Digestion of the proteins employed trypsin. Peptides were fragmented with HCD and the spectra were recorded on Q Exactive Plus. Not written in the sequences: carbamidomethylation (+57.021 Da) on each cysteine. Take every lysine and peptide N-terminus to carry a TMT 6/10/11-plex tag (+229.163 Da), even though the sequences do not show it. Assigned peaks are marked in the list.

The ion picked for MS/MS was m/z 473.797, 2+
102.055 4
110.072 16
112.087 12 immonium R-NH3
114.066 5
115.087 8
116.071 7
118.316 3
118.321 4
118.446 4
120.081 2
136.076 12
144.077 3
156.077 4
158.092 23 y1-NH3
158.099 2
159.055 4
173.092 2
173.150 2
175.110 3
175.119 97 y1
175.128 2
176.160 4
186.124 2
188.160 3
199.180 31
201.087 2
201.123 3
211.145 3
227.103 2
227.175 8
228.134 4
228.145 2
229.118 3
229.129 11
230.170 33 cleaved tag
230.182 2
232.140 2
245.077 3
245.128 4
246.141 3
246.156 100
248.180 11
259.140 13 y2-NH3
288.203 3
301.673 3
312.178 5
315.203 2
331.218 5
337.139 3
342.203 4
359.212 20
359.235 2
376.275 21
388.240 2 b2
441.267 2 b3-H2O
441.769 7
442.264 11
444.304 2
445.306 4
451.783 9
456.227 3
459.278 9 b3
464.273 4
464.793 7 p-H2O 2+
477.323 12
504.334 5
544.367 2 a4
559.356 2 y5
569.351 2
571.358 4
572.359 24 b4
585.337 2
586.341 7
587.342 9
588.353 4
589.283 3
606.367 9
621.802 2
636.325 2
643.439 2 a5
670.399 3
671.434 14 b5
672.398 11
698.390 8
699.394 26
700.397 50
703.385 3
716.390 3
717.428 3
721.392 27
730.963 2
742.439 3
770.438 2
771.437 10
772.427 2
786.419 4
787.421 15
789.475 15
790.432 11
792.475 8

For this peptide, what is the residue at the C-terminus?
Arginine, symbol R.

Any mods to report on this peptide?
Modifications to report: none.

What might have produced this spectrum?
GTALVTR
Chance of being right: 95%
Close rivals: none